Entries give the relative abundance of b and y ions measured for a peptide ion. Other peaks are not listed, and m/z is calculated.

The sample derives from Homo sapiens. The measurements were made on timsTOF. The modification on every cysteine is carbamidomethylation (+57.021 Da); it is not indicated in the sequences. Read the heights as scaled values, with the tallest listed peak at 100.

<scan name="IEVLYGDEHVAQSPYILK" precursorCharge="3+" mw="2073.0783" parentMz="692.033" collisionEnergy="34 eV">
<mz>243.13 342.20 424.75 633.40 720.43 721.35 728.88 810.41 848.49 851.41 866.95 916.48 919.52 981.00 1018.59</mz>
<h>56 45 89 20 41 42 83 53 39 39 88 38 32 100 10</h>
<ion>"b2+" "b3+" "y7++" "y5+" "y6+" "b13++" "y13++" "y14++" "y7+" "b15++" "y15++" "y16++" "y8+" "y17++" "y9+"</ion>
</scan>

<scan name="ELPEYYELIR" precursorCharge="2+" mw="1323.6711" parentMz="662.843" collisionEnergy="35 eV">
<mz>243.13 288.20 401.29 469.23 530.33 693.39 795.36 856.46 924.40 985.50 1082.55</mz>
<h>17 33 18 14 39 85 20 93 7 42 100</h>
<ion>"b2+" "y2+" "y3+" "b4+" "y4+" "y5+" "b6+" "y6+" "b7+" "y7+" "y8+"</ion>
</scan>

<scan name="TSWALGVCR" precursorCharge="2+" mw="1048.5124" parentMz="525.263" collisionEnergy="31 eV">
<mz>434.22 491.24 604.32 675.36 861.44 875.41 948.47</mz>
<h>15 50 42 100 27 36 46</h>
<ion>"y3+" "y4+" "y5+" "y6+" "y7+" "b8+" "y8+"</ion>
</scan>

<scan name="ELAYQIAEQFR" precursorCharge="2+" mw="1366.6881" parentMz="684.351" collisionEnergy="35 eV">
<mz>243.13 314.17 450.25 477.23 579.29 605.29 650.33 763.41 789.41 891.47 1054.53 1125.57</mz>
<h>39 15 28 65 80 32 100 86 32 59 52 35</h>
<ion>"b2+" "b3+" "y3+" "b4+" "y4+" "b5+" "y5+" "y6+" "b7+" "y7+" "y8+" "y9+"</ion>
</scan>

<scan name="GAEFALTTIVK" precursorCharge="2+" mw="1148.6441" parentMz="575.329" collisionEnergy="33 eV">
<mz>258.11 359.27 405.18 561.36 589.30 674.44 745.48 892.55</mz>
<h>22 59 33 35 24 51 100 43</h>
<ion>"b3+" "y3+" "b4+" "y5+" "b6+" "y6+" "y7+" "y8+"</ion>
</scan>

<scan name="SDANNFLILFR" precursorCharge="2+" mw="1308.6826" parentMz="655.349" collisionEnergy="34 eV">
<mz>322.19 435.27 502.19 548.36 649.26 661.44 808.51 875.43 922.55 1036.59 1107.63</mz>
<h>35 92 33 77 50 44 44 100 45 12 42</h>
<ion>"y2+" "y3+" "b5+" "y4+" "b6+" "y5+" "y6+" "b8+" "y7+" "y8+" "y9+"</ion>
</scan>

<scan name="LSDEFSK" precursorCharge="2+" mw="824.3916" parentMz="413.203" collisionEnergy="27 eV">
<mz>234.14 381.21 510.26 592.26 625.28 712.31</mz>
<h>72 15 27 24 29 100</h>
<ion>"y2+" "y3+" "y4+" "b5+" "y5+" "y6+"</ion>
</scan>

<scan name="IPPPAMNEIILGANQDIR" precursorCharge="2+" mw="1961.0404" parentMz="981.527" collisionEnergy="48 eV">
<mz>288.20 308.20 476.29 773.39 850.41 999.56 1112.64</mz>
<h>75 79 83 72 100 86 9</h>
<ion>"y2+" "b3+" "b5+" "y7+" "b8+" "y9+" "y10+"</ion>
</scan>

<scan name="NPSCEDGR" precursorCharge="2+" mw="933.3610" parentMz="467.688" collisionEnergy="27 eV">
<mz>299.14 476.21 636.24 723.27 820.33</mz>
<h>19 100 83 55 36</h>
<ion>"b3+" "y4+" "y5+" "y6+" "y7+"</ion>
</scan>

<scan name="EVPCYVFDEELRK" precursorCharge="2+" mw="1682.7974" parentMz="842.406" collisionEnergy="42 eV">
<mz>229.12 303.21 416.30 486.20 674.38 789.41 936.48 1035.55 1198.61 1455.69</mz>
<h>75 69 18 61 9 100 74 48 44 30</h>
<ion>"b2+" "y2+" "y3+" "b4+" "y5+" "y6+" "y7+" "y8+" "y9+" "y11+"</ion>
</scan>

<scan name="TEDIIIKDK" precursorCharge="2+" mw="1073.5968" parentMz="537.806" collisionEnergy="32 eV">
<mz>231.10 262.14 346.12 390.23 459.21 503.32 616.40 729.49 813.47 844.51 973.56</mz>
<h>24 52 63 73 28 65 100 30 11 99 15</h>
<ion>"b2+" "y2+" "b3+" "y3+" "b4+" "y4+" "y5+" "y6+" "b7+" "y7+" "y8+"</ion>
</scan>

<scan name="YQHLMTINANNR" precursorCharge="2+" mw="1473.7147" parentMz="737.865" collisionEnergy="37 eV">
<mz>292.13 429.19 542.27 673.31 701.37 774.36 802.42 933.46 1046.54 1072.52 1183.60</mz>
<h>74 100 48 19 47 22 28 89 37 28 9</h>
<ion>"b2+" "b3+" "b4+" "b5+" "y6+" "b6+" "y7+" "y8+" "y9+" "b9+" "y10+"</ion>
</scan>

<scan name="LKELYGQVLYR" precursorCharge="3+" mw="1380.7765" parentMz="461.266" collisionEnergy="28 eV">
<mz>242.19 338.18 371.23 449.74 451.27 484.31 550.33 647.38 678.39 704.40 735.41 832.46 1011.56</mz>
<h>35 25 54 98 87 40 78 43 75 64 100 59 18</h>
<ion>"b2+" "y2+" "b3+" "y7++" "y3+" "b4+" "y4+" "b5+" "y5+" "b6+" "y6+" "b7+" "y8+"</ion>
</scan>

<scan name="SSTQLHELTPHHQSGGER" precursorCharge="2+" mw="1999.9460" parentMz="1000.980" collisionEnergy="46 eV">
<mz>770.35 783.36 896.45 997.49 1004.47</mz>
<h>79 100 36 32 65</h>
<ion>"y7+" "b7+" "b8+" "b9+" "y9+"</ion>
</scan>